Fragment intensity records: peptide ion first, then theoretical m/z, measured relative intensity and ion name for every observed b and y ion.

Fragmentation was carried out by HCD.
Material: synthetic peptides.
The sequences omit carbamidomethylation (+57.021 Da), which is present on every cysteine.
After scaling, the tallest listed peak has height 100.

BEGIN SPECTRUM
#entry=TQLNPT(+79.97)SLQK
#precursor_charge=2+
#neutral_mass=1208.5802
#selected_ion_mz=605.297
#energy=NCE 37
mz         abundance  ion
--------------------------------
147.11     14         y1
230.11     100        b2
275.17     11         y2
343.20     9          b3
377.18     4          y6^2
388.26     6          y3
457.24     1          b4
475.29     19         y4
753.35     4          y6
867.40     2          y7
980.48     5          y8
END SPECTRUM

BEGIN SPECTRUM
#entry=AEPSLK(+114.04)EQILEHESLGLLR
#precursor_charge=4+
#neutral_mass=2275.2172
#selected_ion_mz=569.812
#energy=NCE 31
mz         abundance  ion
--------------------------------
175.12     3          y1
201.09     23         b2
288.20     2          y2
458.31     8          y4
462.77     12         y8^2
527.29     5          y9^2
571.39     2          y5
583.83     17         y10^2
593.66     2          y14^3
631.36     5          y15^3
640.37     11         y11^2
658.42     8          y6
660.37     3          y16^3
692.72     100        y17^3
704.40     4          y12^2
768.92     5          y13^2
787.47     7          y7
889.99     5          y14^2
924.53     5          y8
946.53     4          y15^2
990.05     4          y16^2
1053.57    3          y9
1166.65    1          y10
END SPECTRUM

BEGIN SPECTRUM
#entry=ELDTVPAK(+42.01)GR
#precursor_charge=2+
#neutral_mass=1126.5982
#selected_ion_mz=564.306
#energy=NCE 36
mz         abundance  ion
--------------------------------
175.12     7          y1
232.14     2          y2
243.13     3          b2
285.67     5          y5^2
358.16     2          b3
402.25     2          y3
459.21     2          b4
473.28     4          y4
570.34     100        y5
669.40     8          y6
770.45     9          y7
885.48     15         y8
END SPECTRUM

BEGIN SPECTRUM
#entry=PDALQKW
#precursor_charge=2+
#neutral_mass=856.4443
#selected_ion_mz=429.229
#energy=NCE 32
mz         abundance  ion
--------------------------------
205.10     26         y1
213.09     70         b2
284.12     100        b3
333.19     56         y2
397.21     27         b4
461.25     9          y3
525.27     10         b5
574.33     10         y4
645.37     14         y5
653.36     5          b6
760.40     23         y6
END SPECTRUM

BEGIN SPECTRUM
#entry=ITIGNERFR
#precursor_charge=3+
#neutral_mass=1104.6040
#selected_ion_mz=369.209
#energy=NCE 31
mz         abundance  ion
--------------------------------
175.12     18         y1
215.14     8          b2
239.65     5          y3^2
322.19     3          y2
361.19     1          y5^2
389.70     20         y6^2
446.24     66         y7^2
478.29     2          y3
496.77     100        y8^2
607.33     5          y4
778.40     4          y6
END SPECTRUM

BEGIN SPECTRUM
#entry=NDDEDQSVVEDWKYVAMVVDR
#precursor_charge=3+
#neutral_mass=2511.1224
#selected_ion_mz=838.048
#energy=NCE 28
mz         abundance  ion
--------------------------------
175.12     23         y1
230.08     76         b2
290.15     5          y2
345.10     33         b3
389.21     17         y3
474.15     20         b4
488.28     12         y4
540.80     12         y9^2
589.17     18         b5
619.32     23         y5
633.84     30         y10^2
690.36     67         y6
691.35     32         y11^2
717.23     8          b6
755.87     48         y12^2
789.43     27         y7
804.26     3          b7
805.41     82         y13^2
854.94     41         y14^2
898.46     100        y15^2
903.33     3          b8
952.49     59         y8
962.49     45         y16^2
1020.00    91         y17^2
1080.59    15         y9
1084.52    48         y18^2
1142.03    86         y19^2
1199.55    18         y20^2
1266.67    11         y10
1381.69    6          y11
1510.74    3          y12
1609.80    3          y13
END SPECTRUM

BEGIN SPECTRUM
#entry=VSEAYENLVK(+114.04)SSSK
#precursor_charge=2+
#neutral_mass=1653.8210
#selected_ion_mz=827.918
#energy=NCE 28
mz         abundance  ion
--------------------------------
147.11     6          y1
187.11     20         b2
234.14     10         y2
316.15     22         b3
321.18     19         y3
387.19     34         b4
408.21     64         y4
550.25     10         b5
553.30     2          y9^2
634.83     14         y10^2
650.35     77         y5
670.35     16         y11^2
679.29     7          b6
734.87     18         y12^2
749.42     71         y6
778.38     28         y13^2
793.34     7          b7
862.50     30         y7
906.42     20         b8
976.54     75         y8
1005.49    8          b9
1105.58    100        y9
1247.63    7          b10
1268.65    85         y10
1334.66    2          b11
1339.69    37         y11
1468.73    9          y12
1555.76    4          y13
END SPECTRUM

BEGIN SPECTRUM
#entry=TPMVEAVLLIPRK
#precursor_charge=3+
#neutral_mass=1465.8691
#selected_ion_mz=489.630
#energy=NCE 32
mz         abundance  ion
--------------------------------
199.11     7          b2
200.64     3          y3^2
257.18     6          y4^2
313.72     3          y5^2
330.15     4          b3
370.26     10         y6^2
400.27     100        y3
429.22     7          b4
455.32     2          y8^2
513.35     65         y4
519.84     7          y9^2
558.26     9          b5
569.37     10         y10^2
626.43     94         y5
629.30     36         b6
634.89     9          y11^2
683.42     2          y12^2
728.36     31         b7
739.52     46         y6
838.59     9          y7
841.45     12         b8
909.62     9          y8
954.53     2          b9
1038.67    8          y9
1137.74    3          y10
END SPECTRUM

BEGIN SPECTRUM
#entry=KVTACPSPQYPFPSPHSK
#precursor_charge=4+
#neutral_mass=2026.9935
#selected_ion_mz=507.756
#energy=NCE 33
mz         abundance  ion
--------------------------------
147.11     22         y1
228.17     4          b2
234.14     8          y2
280.65     4          b5^2
326.67     16         y6^2
329.22     8          b3
371.20     11         y3
372.69     8          b7^2
400.26     23         b4
468.26     55         y4
485.24     7          b9^2
530.27     3          y9^2
555.29     13         y5
560.29     60         b5
566.78     4          b10^2
567.27     3          y15^3
642.82     17         y11^2
652.34     100        y6
657.34     3          b6
744.37     18         b7
799.41     13         y7
896.46     63         y8
969.48     14         b9
1059.53    24         y9
END SPECTRUM

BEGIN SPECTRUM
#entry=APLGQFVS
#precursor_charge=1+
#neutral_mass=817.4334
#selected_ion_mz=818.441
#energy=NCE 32
mz         abundance  ion
--------------------------------
169.10     54         b2
205.12     4          y2
282.18     28         b3
339.20     32         b4
352.19     6          y3
467.26     100        b5
480.25     4          y4
614.33     94         b6
713.40     57         b7
747.40     25         y7
END SPECTRUM

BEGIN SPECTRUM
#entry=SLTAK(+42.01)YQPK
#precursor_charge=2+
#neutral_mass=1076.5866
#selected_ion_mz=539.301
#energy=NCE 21
mz         abundance  ion
--------------------------------
147.11     1          y1
201.12     38         b2
244.17     26         y2
302.17     16         b3
353.20     3          y5^2
372.22     9          y3
373.21     4          b4
388.72     3          y6^2
439.24     100        y7^2
495.78     4          y8^2
535.29     25         y4
543.31     9          b5
705.39     26         y5
706.38     8          b6
776.43     36         y6
834.44     12         b7
877.48     82         y7
END SPECTRUM